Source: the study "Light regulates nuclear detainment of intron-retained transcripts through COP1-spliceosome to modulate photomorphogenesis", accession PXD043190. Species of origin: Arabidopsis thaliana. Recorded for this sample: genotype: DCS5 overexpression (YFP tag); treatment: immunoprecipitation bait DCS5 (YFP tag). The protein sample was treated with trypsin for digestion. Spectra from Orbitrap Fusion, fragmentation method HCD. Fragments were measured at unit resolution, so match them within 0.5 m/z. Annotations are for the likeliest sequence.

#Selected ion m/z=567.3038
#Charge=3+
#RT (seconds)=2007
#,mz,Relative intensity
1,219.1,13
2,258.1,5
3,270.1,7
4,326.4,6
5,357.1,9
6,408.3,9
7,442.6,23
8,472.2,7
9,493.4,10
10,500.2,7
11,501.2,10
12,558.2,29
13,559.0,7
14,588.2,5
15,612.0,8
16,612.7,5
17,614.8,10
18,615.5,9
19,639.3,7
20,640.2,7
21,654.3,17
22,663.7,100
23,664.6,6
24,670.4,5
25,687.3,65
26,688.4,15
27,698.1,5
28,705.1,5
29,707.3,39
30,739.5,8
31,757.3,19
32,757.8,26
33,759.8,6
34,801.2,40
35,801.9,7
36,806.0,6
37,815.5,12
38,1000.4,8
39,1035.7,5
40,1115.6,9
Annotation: 663.7 [y13++], 687.3 [y7], 801.2 [y16++], 707.3 [y14++ or b15++], 558.2 [y11++], 757.8 [y15++], 442.6 [y13+++], 654.3 [y13-H2O++], 688.4 [y7 13C], 815.5 [y8], 614.8 [y12++], 501.2 [y10++], 1115.6 [y11], 408.3 [y8++], 357.1 [b4-H2O], 1000.4 [y10], 670.4 [y7-NH3]
Proposed peptide: VSTSPIDGQKPGTSGLR 99%
Modified residues: none | Calculated monoisotopic mass: 1698.8901 Da | Precursor mass error: -0.3 ppm | Share of listed intensity explained: 71% | Backbone bonds with an ion: 8 of 16